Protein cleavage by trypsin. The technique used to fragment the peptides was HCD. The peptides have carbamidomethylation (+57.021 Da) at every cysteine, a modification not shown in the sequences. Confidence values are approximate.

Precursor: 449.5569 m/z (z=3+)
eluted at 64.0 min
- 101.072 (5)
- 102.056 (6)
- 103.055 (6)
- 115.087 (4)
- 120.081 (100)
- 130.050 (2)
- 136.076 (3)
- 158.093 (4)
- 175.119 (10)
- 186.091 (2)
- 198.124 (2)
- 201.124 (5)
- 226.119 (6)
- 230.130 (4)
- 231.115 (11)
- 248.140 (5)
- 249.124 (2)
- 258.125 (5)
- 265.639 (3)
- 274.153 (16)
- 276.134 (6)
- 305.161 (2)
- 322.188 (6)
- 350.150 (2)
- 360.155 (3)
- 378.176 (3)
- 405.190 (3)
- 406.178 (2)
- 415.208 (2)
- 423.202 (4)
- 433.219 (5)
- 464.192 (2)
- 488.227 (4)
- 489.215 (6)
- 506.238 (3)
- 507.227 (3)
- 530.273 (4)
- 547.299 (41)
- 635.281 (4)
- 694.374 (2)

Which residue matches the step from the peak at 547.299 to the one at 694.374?
The spacing comes out at 147.075. That corresponds to phenylalanine (F), residue mass 147.068.

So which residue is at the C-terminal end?
It is arginine (R).

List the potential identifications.
QFFTEFPQFR
Probability correct: 99%
Not ruled out: nothing close

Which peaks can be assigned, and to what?
175.119 (y(1)), 322.188 (y(2)), 547.299 (y(4)), 274.153 (y(4)^2), 694.374 (y(5)), 276.134 (b(2)), 423.202 (b(3)), 158.093 (y(1)-NH3), 305.161 (y(2)-NH3), 433.219 (y(3)-NH3), 530.273 (y(4)-NH3), 265.639 (y(4)-NH3^2), 258.125 (b(2)-H2O), 405.190 (b(3)-H2O), 406.178 (b(3)-NH3), 506.238 (b(4)-H2O), 507.227 (b(4)-NH3), 635.281 (b(5)-H2O), 101.072 (a(1)), 248.140 (a(2)), 198.124 (PQ-CO internal), 226.119 (PQ internal), 231.115 (FT-H2O internal), 249.124 (FT internal), 102.056 (imm E), 120.081 (imm F)

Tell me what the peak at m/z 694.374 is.
m/z 694.374 is identified as y(5), representing the last 5 residues (FPQFR), charge 1+.

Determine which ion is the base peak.
The identity of the m/z 120.081 peak is imm F: the immonium ion of phenylalanine.

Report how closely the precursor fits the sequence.
By calculation the m/z is 449.5558, which means an error of +2.5 ppm.